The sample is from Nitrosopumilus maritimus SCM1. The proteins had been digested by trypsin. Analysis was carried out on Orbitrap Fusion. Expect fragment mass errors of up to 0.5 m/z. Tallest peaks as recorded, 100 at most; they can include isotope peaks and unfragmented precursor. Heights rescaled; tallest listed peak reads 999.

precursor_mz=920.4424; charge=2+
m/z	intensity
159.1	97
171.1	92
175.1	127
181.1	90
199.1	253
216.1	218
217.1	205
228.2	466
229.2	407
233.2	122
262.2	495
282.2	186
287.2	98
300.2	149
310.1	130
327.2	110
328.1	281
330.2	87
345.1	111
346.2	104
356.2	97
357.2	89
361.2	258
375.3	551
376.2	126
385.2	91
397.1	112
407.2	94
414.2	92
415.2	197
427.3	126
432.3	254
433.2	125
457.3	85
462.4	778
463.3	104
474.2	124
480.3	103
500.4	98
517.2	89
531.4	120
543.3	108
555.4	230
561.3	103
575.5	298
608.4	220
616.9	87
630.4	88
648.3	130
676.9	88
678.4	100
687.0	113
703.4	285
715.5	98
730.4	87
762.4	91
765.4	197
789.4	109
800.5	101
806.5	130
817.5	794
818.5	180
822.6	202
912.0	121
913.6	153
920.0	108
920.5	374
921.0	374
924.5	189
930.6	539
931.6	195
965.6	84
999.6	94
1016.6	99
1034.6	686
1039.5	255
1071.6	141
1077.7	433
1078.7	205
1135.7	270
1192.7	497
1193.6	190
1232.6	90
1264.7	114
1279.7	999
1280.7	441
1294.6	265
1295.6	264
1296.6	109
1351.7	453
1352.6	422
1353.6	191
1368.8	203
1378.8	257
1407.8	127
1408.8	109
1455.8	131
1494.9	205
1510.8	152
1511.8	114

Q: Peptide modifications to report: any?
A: The answer is no.

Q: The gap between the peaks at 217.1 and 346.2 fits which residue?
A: Subtraction gives 129.1, which matches the residue mass of glutamate (E) (129.0).

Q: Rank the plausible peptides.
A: ESESQSDFLNQITVSR [99%]

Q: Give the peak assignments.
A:
1279.7,y11+
817.5,y7+
462.4,y4+
930.6,y8+
1192.7,y10+
262.2,y2+
1280.7,y11+ 13C
1077.7,y9+
575.5,y5+
703.4,y6+
328.1,b3-H2O+
361.2,y3+
199.1,b2-H2O+
1078.7,y9+ 13C
217.1,b2+
1494.9,y13+
415.2,b4-H2O+
931.6,y8+ 13C
1193.6,y10+ 13C
818.5,y7+ 13C
913.6,y8-NH3+
648.3,b6+
1407.8,y12+
175.1,y1+
1408.8,y12+ 13C
543.3,b5-H2O+
346.2,b3+
463.3,y4+ 13C
561.3,b5+
800.5,y7-NH3+
630.4,b6-H2O+

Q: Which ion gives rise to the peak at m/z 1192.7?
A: The annotation at m/z 1192.7 is y10+, which stands for the last 10 residues (DFLNQITVSR), charge 1+.

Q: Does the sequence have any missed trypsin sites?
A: None present.